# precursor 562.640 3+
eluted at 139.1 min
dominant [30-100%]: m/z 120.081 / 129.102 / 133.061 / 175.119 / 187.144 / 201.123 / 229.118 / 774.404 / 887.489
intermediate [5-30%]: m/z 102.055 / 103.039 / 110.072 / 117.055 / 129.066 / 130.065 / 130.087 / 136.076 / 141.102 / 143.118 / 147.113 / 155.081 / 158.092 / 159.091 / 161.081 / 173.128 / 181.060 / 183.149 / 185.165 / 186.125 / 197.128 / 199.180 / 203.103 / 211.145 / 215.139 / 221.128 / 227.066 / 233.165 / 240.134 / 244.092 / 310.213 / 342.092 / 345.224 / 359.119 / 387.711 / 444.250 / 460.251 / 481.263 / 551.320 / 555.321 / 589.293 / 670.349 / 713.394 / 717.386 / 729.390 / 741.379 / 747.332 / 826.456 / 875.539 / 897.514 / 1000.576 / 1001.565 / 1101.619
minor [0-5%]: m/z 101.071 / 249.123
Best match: DQDLITIIGKEDAVR
Match confidence: confident, 99%
Modifications: none
Formula: C72H124N20O26
Calculated monoisotopic mass: 1684.8996 Da
Bonds covered: 11 of 14
Source protein: Vigilin (HDLBP, Q00341)
Location: 770-784
Taxon: Homo sapiens
Precursor neutral mass: 1684.898 Da
Annotated peaks:
y1	175.119
y3	345.224
y4	460.251
y5	589.293
y6	717.386
y7	774.404
y7++	387.711
y8	887.489
y8++	444.250
y9	1000.576
y10	1101.619
y10++	551.320
b2	244.092
b3	359.119
y1-NH3	158.092
y13-NH3++	713.394
b2-NH3	227.066
b3-NH3	342.092
immonium Q	101.071
immonium E	102.055

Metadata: The biological material was derived from Homo sapiens. Sample conditions: material: primary fibroblasts; treatment: untreated control; extract: nuclear protein fraction; method: LC-MS/MS Q Exactive, data-dependent, label-free. Peptides were produced with trypsin as the protease. These are HCD spectra.